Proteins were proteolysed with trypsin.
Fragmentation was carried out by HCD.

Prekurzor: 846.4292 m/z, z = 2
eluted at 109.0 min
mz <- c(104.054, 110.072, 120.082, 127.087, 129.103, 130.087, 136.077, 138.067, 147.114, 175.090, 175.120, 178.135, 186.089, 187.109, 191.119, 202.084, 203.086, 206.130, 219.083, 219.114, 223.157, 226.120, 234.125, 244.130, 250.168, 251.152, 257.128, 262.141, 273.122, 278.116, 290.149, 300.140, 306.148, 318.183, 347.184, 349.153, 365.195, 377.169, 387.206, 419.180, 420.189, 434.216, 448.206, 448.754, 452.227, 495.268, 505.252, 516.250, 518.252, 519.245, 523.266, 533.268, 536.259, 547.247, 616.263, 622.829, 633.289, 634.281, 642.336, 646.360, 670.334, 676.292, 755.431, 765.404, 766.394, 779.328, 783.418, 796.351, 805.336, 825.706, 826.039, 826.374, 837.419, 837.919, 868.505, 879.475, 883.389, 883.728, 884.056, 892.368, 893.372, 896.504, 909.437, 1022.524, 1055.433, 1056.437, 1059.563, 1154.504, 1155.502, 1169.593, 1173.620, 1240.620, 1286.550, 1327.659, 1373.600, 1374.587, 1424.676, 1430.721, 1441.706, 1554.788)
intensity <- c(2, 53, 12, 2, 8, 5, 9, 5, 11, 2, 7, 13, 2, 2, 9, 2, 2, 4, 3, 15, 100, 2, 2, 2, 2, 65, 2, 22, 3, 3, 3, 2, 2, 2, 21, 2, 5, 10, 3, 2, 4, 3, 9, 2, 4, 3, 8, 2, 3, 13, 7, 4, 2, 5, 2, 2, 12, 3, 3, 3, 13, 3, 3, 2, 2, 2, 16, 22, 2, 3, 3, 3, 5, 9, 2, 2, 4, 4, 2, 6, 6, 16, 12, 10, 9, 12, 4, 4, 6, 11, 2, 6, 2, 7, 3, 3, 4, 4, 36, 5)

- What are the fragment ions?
  147.114 [y1], 262.141 [y2], 377.169 [y3], 448.206 [y4], 519.245 [y5], 633.289 [y6], 796.351 [y7], 909.437 [y8], 1022.524 [y9], 1169.593 [y10], 1240.620 [y11], 1327.659 [y12], 1441.706 [y13], 1554.788 [y14], 251.152 [b2], 365.195 [b3], 452.227 [b4], 523.266 [b5], 670.334 [b6], 783.418 [b7], 896.504 [b8], 448.754 [b8++], 1059.563 [b9], 1173.620 [b10], 622.829 [b11++], 1430.721 [b13], 129.103 [y1-H2O], 130.087 [y1-NH3], 244.130 [y2-H2O], 616.263 [y6-NH3], 779.328 [y7-NH3], 1424.676 [y13-NH3], 347.184 [b3-H2O], 434.216 [b4-H2O], 505.252 [b5-H2O], 765.404 [b7-H2O], 766.394 [b7-NH3], 879.475 [b8-NH3], 223.157 [a2], 495.268 [a5], 642.336 [a6], 868.505 [a8], 837.419 [precursor-H2O++], 837.919 [precursor-NH3++], 186.089 [int. NA], 191.119 [int. AF-CO], 202.084 [int. NS], 219.114 [int. AF], 257.128 [int. NAA], 273.122 [int. NSA], 278.116 [int. YN], 306.148 [int. SAF], 349.153 [int. YNA], 420.189 [int. NSAF], 110.072 [imm. H], 120.082 [imm. F], 136.077 [imm. Y]

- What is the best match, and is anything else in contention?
  HINSAFLIYNAADDK [very strong, 99%]